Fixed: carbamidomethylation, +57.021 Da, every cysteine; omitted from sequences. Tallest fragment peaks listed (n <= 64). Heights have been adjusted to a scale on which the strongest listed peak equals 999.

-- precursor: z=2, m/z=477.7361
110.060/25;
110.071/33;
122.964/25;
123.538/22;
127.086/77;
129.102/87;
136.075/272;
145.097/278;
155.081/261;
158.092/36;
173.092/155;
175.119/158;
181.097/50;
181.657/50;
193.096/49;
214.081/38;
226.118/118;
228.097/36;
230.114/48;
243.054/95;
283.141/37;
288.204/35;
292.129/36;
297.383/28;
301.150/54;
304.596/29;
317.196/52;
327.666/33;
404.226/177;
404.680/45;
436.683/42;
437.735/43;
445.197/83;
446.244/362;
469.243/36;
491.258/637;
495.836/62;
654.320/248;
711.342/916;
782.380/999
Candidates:
  ATAGYSSAAR [99%]
PTMs: none; Molecular formula: C39H63N13O15; Calculated monoisotopic mass: 953.4567 Da; Precursor error: +1.0 ppm; Backbone bonds with an ion: 7 of 9; Measured neutral mass: 953.458 Da; Stretches of unproven order: A1-T2
Ions assigned:
mz,ion
175.119,y1
317.196,y3
404.226,y4
491.258,y5
654.320,y6
327.666,y6++
711.342,y7
782.380,y8
173.092,b2
301.150,b4
158.092,y1-NH3
155.081,b2-H2O
226.118,b3-H2O
283.141,b4-H2O
145.097,a2
230.114,int. TAG
292.129,int. AGY
136.075,Y immonium

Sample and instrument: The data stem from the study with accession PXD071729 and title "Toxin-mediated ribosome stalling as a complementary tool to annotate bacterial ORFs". Biological source: Mycobacterium tuberculosis H37Rv. Peptides were produced with trypsin as the protease. Instrument used: Orbitrap Eclipse.